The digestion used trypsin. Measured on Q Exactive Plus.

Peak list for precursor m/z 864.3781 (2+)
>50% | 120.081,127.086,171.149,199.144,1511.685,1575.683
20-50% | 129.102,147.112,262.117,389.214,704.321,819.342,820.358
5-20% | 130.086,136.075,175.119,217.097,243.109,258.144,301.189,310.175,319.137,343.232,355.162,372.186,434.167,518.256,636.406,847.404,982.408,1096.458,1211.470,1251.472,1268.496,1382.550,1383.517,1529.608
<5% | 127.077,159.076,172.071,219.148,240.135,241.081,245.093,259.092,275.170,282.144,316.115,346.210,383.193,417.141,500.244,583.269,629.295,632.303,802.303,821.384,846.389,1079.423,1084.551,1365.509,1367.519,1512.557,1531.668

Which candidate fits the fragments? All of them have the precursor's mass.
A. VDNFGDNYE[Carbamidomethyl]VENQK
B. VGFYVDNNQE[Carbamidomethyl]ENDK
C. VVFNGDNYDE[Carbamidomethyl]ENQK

Choice C (VVFNGDNYDE[Carbamidomethyl]ENQK). Match counts for b and y ions: 4 for A, 2 for B and 15 for C.

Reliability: 85%
Ion assignments:
120.081,imm. F
129.102,y1-H2O+
130.086,y1-NH3+
136.075,imm. Y
147.112,y1+
171.149,a2+
172.071,int. NG
199.144,b2+
243.109,int. NQ
258.144,y2-NH3+
262.117,int. FN
275.170,y2+
316.115,int. E[Carbamidomethyl]E
319.137,int. FNG
346.210,b3+
372.186,y3-NH3+
389.214,y3+
434.167,int. FNGD
500.244,b5-NH3+
518.256,y4+
632.303,b6+
704.321,y5+
819.342,y6+
982.408,y7+
1079.423,y8-NH3+
1096.458,y8+
1211.470,y9+
1251.472,y10-NH3+
1268.496,y10+
1365.509,y11-NH3+
1382.550,y11+
1529.608,y12+